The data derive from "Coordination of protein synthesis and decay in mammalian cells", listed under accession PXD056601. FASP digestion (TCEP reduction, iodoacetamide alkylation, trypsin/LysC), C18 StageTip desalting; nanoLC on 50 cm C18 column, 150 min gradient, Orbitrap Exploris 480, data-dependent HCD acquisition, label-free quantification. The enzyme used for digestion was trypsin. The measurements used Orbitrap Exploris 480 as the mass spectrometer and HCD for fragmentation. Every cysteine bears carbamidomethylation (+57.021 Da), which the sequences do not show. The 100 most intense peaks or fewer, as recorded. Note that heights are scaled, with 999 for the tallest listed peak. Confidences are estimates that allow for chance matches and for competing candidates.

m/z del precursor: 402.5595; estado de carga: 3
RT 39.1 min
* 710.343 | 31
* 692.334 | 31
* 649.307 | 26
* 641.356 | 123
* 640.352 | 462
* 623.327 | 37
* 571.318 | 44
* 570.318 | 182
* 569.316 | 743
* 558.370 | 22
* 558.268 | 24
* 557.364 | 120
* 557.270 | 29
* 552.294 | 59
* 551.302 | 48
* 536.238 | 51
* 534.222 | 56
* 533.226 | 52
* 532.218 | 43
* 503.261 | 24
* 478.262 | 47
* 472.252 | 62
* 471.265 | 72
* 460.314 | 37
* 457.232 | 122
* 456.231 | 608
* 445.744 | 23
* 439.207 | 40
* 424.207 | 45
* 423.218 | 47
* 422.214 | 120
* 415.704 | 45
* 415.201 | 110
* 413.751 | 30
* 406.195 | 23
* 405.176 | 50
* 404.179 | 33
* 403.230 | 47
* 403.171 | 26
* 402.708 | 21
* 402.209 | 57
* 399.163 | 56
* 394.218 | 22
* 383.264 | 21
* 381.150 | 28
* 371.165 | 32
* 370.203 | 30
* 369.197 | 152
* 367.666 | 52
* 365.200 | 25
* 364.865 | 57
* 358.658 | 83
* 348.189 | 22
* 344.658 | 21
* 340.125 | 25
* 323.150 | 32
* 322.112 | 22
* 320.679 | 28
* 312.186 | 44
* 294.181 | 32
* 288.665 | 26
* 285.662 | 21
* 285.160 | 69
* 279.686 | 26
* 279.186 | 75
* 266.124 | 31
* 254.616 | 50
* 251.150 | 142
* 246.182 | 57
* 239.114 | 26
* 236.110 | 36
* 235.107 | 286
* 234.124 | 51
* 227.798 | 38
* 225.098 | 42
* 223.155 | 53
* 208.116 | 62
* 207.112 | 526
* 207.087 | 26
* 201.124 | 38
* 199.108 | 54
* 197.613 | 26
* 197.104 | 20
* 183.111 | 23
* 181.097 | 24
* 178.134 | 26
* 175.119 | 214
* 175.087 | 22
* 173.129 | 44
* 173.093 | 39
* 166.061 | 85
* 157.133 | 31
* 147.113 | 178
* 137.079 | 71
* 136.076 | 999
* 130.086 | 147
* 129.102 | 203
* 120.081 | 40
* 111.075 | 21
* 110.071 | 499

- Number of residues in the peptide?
  Residue count: 11.

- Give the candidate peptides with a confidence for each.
  LHSSSHPTIVK
ID confidence: confident

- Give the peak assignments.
  - y1, 147.113
- y2, 246.182
- y4, 460.314
- y5, 557.364
- y5 2+, 279.186
- y9 2+, 478.262
- y10 3+, 364.865
- b2, 251.150
- b6, 649.307
- b8 2+, 424.207
- y1-H2O, 129.102
- y1-NH3, 130.086
- b8-H2O 2+, 415.201
- a2, 223.155
- imm. H, 110.071
- imm. H iso1, 111.075
- y5 2+ iso1, 279.686
- y10 3+ iso1, 365.200
- b8-H2O 2+ iso1, 415.704
- y5 iso1, 558.370